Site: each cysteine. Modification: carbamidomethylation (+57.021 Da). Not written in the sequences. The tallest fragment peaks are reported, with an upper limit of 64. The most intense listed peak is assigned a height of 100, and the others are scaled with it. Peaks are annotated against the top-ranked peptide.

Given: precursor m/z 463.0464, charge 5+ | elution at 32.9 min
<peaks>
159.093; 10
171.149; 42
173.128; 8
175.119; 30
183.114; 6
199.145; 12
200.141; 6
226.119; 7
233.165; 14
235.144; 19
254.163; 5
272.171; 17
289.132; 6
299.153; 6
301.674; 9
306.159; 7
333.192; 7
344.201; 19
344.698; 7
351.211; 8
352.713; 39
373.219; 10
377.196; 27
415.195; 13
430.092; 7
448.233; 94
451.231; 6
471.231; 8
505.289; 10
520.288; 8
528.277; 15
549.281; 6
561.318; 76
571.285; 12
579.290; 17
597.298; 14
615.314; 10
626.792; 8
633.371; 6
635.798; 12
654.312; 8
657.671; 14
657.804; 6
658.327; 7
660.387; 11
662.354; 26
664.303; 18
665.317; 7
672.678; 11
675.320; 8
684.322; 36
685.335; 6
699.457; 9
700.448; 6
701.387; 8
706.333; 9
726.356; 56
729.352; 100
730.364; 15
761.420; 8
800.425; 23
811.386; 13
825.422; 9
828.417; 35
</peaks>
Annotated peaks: 175.119 y1, 183.114 b2-NH3, 200.141 b2, 254.163 y2-H2O, 272.171 y2, 344.201 b7-NH3++, 352.713 b7++, 373.219 y3, 520.288 y4, 633.371 y5, 657.804 y11++, 706.333 y12++
Best match: KAPPRPGPVPEAAQPFLFTPR, carrying a calcium ion in place of two protons (+37.947 Da) at an undetermined site
Assignment confidence: tentative, 40%
Alternatives: something unlisted, tentative, 60%
Observed mass: 2310.196 Da

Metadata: Sample species: Homo sapiens. Recorded for this sample: strain: HEK293T; material: cells; genotype: overexpression of GFP-USF2; treatment: GFP-Trap pull-down (bait GFP-USF2); extract: GFP-Trap eluate. Enzymatic digestion was performed using trypsin. Instrument: Orbitrap Exploris 240 (fragmentation by HCD).